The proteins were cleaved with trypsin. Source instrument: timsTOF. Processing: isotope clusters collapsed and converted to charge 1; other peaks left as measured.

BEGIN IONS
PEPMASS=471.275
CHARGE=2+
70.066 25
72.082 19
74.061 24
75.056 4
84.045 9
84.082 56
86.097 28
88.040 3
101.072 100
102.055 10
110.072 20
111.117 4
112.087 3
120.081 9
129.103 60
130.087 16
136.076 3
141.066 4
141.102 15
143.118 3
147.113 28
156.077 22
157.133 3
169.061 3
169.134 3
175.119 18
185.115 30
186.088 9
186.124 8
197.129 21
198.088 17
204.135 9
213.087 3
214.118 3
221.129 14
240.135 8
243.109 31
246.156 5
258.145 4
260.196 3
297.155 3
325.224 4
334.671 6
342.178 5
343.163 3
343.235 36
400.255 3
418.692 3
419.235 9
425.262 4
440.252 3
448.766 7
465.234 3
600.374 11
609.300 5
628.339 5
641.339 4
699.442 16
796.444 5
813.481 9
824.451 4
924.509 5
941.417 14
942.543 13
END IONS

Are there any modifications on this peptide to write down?
Yes, modified as follows: carbamidomethylation on the N-terminus.

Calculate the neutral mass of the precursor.
940.535 Da, where the mass equals 2 times (m/z − 1.00728).

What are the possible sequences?
* [+57.0215]-ANVEKPVK - probable, 90%

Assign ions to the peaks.
147.113 y1 | 343.235 y3 | 600.374 y5 | 699.442 y6 | 813.481 y7 | 243.109 b2 | 342.178 b3 | 129.103 y1-H2O | 130.087 y1-NH3 | 325.224 y3-H2O | 101.072 a1 | 343.163 internal-NVE | 70.066 imm(P) | 72.082 imm(V) | 84.045 imm(E-H2O) | 84.082 imm(K-NH3) | 102.055 imm(E)

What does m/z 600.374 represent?
At m/z 600.374: y5, corresponding to the last 5 residues (EKPVK), charge 1+.

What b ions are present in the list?
b2 and b3.

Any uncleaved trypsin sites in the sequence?
There are none.

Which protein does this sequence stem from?
Golgi reassembly-stacking protein 1 (Gorasp1, Q91X51), residues 60 to 67; the same sequence is also encoded elsewhere (other genes: 1).